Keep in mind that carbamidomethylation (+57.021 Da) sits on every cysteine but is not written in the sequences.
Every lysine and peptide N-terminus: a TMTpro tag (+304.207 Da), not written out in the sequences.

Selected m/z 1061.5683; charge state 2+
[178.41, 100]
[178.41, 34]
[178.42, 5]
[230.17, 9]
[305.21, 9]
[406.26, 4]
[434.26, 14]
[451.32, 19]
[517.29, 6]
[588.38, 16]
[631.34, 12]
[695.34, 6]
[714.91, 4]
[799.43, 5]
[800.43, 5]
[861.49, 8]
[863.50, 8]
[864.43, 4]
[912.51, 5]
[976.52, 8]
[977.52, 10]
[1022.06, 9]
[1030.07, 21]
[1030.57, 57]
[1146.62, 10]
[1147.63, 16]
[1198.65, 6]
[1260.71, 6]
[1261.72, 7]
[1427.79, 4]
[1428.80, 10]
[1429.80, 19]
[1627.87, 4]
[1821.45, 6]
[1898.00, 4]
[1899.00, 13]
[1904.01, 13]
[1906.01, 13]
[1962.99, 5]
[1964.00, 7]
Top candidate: EM(ox)NPALGIDCLHK
Match confidence: near certain, 99%
Next best: n/a
Modifications: oxidation on M2 | Formula: C79[13C]14H154N20[15N]4O27S2 | Precursor mass error: +0.6 ppm | Intensity explained: 26% | Cleavages seen: 7 of 12 | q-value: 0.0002 | Source protein: T-complex protein 1 subunit epsilon (CCT5, P48643)
Interpreted peaks:
[178.41, 100] = none
[178.41, 34] = none
[178.42, 5] = none
[230.17, 9] = none
[305.21, 9] = intact tag
[406.26, 4] = a_1
[434.26, 14] = b_1
[451.32, 19] = y_1
[517.29, 6] = b_2-CH4SO
[588.38, 16] = y_2
[631.34, 12] = b_3-CH4SO
[695.34, 6] = b_3
[714.91, 4] = none
[799.43, 5] = b_5-CH4SO
[800.43, 5] = none
[861.49, 8] = y_4
[863.50, 8] = none
[864.43, 4] = none
[912.51, 5] = b_6-CH4SO
[976.52, 8] = b_6
[977.52, 10] = b_6 isotope
[1022.06, 9] = none
[1030.07, 21] = none
[1030.57, 57] = none
[1146.62, 10] = b_8
[1147.63, 16] = none
[1198.65, 6] = none
[1260.71, 6] = none
[1261.72, 7] = none
[1427.79, 4] = y_10
[1428.80, 10] = none
[1429.80, 19] = none
[1627.87, 4] = none
[1821.45, 6] = none
[1898.00, 4] = none
[1899.00, 13] = none
[1904.01, 13] = none
[1906.01, 13] = none
[1962.99, 5] = none
[1964.00, 7] = none

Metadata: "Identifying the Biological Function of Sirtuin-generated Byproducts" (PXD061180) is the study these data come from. Taxon: Homo sapiens. The sample: strain: HCT116; material: cell lysate; extract: soluble fraction after 48-58 °C heat gradient; multiplexed treatments: water control, O-acetyl-ADP-ribose, ADP-ribose, nicotinamide, NAD, AMP (1 mM each). The proteins were cleaved with trypsin. Fragmentation by HCD; spectra measured on Orbitrap Fusion Lumos.